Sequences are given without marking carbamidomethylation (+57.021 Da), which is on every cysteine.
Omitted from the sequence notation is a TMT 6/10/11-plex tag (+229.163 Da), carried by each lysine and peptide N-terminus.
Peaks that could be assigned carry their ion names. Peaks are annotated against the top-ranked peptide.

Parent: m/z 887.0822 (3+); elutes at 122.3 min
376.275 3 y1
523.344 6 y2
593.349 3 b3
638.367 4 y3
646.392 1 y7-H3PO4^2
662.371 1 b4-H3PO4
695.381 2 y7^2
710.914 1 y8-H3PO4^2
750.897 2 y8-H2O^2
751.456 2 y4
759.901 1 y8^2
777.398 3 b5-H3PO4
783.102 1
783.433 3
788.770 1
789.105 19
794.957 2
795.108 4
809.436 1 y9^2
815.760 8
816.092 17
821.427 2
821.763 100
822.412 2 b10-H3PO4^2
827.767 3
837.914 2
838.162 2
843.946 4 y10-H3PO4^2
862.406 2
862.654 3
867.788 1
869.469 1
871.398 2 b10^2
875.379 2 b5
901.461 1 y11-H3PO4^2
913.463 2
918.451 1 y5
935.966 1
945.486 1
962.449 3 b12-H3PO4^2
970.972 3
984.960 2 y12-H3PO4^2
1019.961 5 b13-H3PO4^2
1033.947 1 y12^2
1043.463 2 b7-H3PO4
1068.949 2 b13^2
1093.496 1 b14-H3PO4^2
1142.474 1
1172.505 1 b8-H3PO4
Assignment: SYIS[+79.9663]DS[+79.9663]VENKS[+79.9663]IDFK, firm
Modified residues: phosphorylation on S4, phosphorylation on S6 and phosphorylation on S11
Elemental formula: C100[13C]12H181N21[15N]3O43P3
Theoretical neutral mass: 2658.2241 Da
Matched intensity: 25%
Bond coverage: 10 of 14
Protein: Btz domain-containing protein (PF3D7_1415400, Q8ILU2)
Organism: Plasmodium falciparum
Neutral mass: 2658.225 Da
Order not fixed by the main ion series: S1-I3, S4-D5, N9-K10

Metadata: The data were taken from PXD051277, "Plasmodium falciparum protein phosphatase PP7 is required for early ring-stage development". Taxon: Plasmodium falciparum 3D7. Sample conditions: strain: 3D7 DiCre PP7-HA:loxP; material: schizonts (saponin-lysed parasite pellet); medium: RPMI 1640 with Albumax II in human erythrocytes; extract: SMOAC phosphopeptide enrichment, basic reversed-phase fractionation; tmt channels: vehicle (DMSO) vs rapamycin-induced PP7 disruption, 5 each; fraction: fraction 4. enzyme=trypsin. The fragmentation method was CID, and the measurements were made on Orbitrap Eclipse.